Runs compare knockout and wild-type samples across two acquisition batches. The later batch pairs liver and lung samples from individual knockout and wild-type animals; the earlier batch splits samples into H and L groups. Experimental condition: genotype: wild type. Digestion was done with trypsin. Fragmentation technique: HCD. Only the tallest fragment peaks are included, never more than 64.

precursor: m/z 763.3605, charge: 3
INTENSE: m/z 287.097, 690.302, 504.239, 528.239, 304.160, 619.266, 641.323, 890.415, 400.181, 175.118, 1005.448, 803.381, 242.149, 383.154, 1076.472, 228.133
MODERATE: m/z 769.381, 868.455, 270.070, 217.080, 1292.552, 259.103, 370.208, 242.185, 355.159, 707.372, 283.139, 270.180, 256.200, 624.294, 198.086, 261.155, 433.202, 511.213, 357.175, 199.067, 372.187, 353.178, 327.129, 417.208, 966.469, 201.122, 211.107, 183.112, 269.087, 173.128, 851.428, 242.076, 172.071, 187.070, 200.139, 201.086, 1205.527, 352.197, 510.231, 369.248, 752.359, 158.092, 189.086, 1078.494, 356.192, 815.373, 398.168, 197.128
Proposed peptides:
  [+57.0215]-NDLQLQVQSEADSLADAEER (80%)
Precursor neutral mass: 2287.060 Da
Fragment assignments: {"y1 +R": 175.118, "y2 +E": 304.160, "y3 +E": 433.202, "y4 +A": 504.239, "y5 +D": 619.266, "y6 +A": 690.302, "y7 +L": 803.381, "y8 +S": 890.415, "y9 +D": 1005.448, "y10 +A": 1076.472, "y11 +E": 1205.527, "y12 +S": 1292.552, "b1 +[+57.0215]-N": 172.071, "b2 +D": 287.097, "b3 +L": 400.181, "b4 +Q": 528.239, "b5 +L": 641.323, "b6 +Q": 769.381, "b7 +V": 868.455, "y1-NH3": 158.092, "y15-H2O²⁺": 815.373, "b2-H2O": 269.087, "b2-NH3": 270.070, "b3-NH3": 383.154, "b4-H2O": 510.231, "b4-NH3": 511.213, "b5-NH3": 624.294, "b6-NH3": 752.359, "b7-NH3": 851.428, "a2": 259.103, "a3": 372.187, "internal SL-CO": 173.128, "internal SL-H2O": 183.112, "internal AD": 187.070, "internal SE-CO": 189.086, "internal QV-CO": 200.139, "internal EA": 201.086, "internal SL": 201.122, "internal SE": 217.080, "internal QV": 228.133, "internal LQ": 242.149, "internal QVQ": 356.192, "internal DLQ": 357.175, "internal QLQ": 370.208}